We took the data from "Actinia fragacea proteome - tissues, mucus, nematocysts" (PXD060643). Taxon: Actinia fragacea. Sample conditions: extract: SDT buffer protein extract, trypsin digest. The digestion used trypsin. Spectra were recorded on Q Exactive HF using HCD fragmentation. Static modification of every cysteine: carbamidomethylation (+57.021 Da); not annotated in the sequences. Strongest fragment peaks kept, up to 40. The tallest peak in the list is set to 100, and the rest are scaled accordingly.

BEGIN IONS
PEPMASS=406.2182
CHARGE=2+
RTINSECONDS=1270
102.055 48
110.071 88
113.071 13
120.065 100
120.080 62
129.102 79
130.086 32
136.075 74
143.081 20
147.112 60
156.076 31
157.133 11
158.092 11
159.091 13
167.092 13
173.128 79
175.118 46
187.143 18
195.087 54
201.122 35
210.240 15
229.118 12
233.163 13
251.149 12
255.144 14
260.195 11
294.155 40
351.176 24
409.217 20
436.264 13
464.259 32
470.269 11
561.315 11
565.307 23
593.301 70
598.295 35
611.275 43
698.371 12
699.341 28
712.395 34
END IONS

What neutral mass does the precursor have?
From (m/z − 1.00728) × 2 we get 810.422 Da.

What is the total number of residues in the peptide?
Residues: 8.

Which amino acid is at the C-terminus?
Threonine, symbol T.

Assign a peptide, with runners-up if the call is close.
GHVGIEVT (99%)

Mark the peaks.
y_1-18	102.055
H immonium	110.071
y_1	120.065
a_2	167.092
b_2	195.087
y_2-18	201.122
b_3	294.155
b_4	351.176
a_5	436.264
b_5	464.259
a_6	565.307
b_6	593.301

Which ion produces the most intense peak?
Ion: y_1. m/z: 120.065. Corresponds to the last residue (T), charge 1+.

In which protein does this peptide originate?
Uncharacterized protein LOC116295620 isoform X1 (LOC116295620, A0A6P8I381, Actinia tenebrosa), residues 222 to 229 (other genes whose proteins hold it: 2).